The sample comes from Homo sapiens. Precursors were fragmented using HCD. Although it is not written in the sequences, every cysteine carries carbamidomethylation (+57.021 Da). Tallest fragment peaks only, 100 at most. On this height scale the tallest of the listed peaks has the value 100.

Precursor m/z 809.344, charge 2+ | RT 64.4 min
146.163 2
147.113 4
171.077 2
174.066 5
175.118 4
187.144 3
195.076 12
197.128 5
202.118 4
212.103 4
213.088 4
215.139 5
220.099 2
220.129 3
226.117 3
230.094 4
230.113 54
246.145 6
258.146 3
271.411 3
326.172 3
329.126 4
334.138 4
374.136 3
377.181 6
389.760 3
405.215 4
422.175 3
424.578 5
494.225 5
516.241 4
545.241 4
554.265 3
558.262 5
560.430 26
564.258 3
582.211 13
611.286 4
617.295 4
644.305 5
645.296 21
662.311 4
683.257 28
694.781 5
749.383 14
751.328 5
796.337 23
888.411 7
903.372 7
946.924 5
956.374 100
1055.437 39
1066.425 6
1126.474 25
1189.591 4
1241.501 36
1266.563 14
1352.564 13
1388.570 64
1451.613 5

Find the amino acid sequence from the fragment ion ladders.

Converting the precursor at m/z 809.344 (2+) to neutral mass gives 1616.673 Da.

We read the y series from the C-terminus, starting from water plus a proton (19.018):
y1 175.118: +156.100 = R
y3 422.175: +247.057 = maybe C(+57.02) + S; order not shown
y4 582.211: +160.036 = C(+57.02)
y5 683.257: +101.046 = T
y6 796.337: +113.080 = L/I
y7 956.374: +160.037 = C(+57.02)
y8 1055.437: +99.063 = V
y9 1126.474: +71.037 = A
y10 1241.501: +115.027 = D
y11 1388.570: +147.069 = F
Whole peptide (MH+) minus the last y ion: 229.11 = maybe Q + T; order not shown

b-ion series, N-terminus onward, starting at 1.007 (a proton):
b2 230.113: +229.106 = maybe Q + T; order not shown
b3 377.181: +147.068 = F
b 662.311: +285.130 = maybe E + R, or V + W; order not shown

What the steps support is (229.106 Da)FDAVCLTC(247.057 Da)R; they leave the rest open. Read L as L or I.

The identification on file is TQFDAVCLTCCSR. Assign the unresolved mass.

229.106 = TQ (calculated 229.106)
247.057 = C[+57.0215]S (calculated 247.063)
The whole peptide comes to 1616.675 Da, against 1616.673 measured.

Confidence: almost certain, 99%
Assignments: y1+ 175.118; y3+ 422.175; y4+ 582.211; y5+ 683.257; y6+ 796.337; y7+ 956.374; y8+ 1055.437; y9+ 1126.474; y10+ 1241.501; y11+ 1388.570; y11++ 694.781; b2+ 230.113; b3+ 377.181; b6+ 662.311; b2-H2O+ 212.103; b2-NH3+ 213.088; b5-H2O+ 545.241; b6-H2O+ 644.305; a2+ 202.118; internal-LT-CO 187.144; internal-LT-H2O 197.128; internal-LT 215.139; internal-FDA 334.138